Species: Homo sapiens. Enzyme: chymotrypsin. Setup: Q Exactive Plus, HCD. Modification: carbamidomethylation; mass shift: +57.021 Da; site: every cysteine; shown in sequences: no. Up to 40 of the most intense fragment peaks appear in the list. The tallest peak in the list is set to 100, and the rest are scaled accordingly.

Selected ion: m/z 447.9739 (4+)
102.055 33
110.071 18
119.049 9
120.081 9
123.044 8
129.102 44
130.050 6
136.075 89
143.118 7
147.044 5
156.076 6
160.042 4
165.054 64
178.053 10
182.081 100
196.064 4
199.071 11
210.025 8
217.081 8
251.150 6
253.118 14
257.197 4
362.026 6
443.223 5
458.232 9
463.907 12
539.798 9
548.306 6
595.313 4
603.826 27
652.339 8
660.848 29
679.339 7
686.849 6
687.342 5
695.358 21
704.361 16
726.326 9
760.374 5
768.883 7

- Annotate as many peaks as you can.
  182.081  y1 +Y
253.118  y2 +A
257.197  b2 +KK
129.102  b2(2+)
539.798  b9(2+)
603.826  b10(2+) +Q
660.848  b11(2+) +N
704.361  b12(2+) +S
768.883  b13(2+) +E
595.313  b10-NH3(2+)
652.339  b11-NH3(2+)
695.358  b12-H2O(2+)
760.374  b13-NH3(2+)
199.071  int(SE-H2O)
217.081  int(SE)
102.055  immonium E
110.071  immonium H
136.075  immonium Y

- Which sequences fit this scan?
  KKLLEAHEEQNSEAY [secure]